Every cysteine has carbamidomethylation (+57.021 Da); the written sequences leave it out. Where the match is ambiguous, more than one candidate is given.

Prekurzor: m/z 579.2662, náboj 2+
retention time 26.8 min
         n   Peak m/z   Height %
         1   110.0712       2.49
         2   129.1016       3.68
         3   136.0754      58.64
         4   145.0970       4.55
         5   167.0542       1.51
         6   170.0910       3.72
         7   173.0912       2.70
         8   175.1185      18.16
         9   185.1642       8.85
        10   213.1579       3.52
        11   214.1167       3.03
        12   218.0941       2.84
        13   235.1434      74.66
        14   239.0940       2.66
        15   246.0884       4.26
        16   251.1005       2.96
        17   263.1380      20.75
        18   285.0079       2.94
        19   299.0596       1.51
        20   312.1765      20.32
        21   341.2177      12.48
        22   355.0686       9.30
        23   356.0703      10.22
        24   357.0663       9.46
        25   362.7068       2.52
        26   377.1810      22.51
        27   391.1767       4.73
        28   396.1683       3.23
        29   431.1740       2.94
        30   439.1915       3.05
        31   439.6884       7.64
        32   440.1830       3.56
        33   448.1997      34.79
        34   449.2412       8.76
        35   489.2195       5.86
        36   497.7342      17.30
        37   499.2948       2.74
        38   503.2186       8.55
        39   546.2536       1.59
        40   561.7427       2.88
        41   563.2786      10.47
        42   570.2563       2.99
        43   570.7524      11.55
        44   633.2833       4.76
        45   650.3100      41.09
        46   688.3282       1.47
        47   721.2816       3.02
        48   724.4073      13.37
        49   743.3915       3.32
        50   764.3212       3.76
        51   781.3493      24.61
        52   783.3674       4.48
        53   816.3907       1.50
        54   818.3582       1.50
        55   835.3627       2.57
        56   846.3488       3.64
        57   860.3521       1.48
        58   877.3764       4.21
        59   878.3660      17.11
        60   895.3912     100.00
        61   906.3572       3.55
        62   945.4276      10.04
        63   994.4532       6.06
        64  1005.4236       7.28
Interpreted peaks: y1 175.1185 | y2 312.1765 | y4 563.2786 | y5 650.3100 | y6 781.3493 | y6^2 391.1767 | y7 895.3912 | y7^2 448.1997 | y8 994.4532 | y8^2 497.7342 | b2 263.1380 | b3 377.1810 | b7 846.3488 | y4-NH3 546.2536 | y5-NH3 633.2833 | y6-NH3 764.3212 | y7-H2O 877.3764 | y7-NH3 878.3660 | y7-H2O^2 439.1915 | y7-NH3^2 439.6884 | y8-NH3^2 489.2195 | a2 235.1434 | a7 818.3582 | precursor-H2O^2 570.2563 | precursor-NH3^2 570.7524 | int(VN) 214.1167 | int(NM-CO) 218.0941 | int(NM) 246.0884 | H immonium 110.0712 | Y immonium 136.0754
Match: YVNMSNHHR (99%)
Mods: none | Elemental formula: C48H72N18O14S | Share of listed intensity explained: 76% | Bond coverage: 7 of 8 | From protein: Corticosteroid-binding globulin (SERPINA6, P08185) | Protein's organism: Homo sapiens | Order not fixed by the main ion series: N6-H7

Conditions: Organism: Homo sapiens. Fragmentation method: HCD.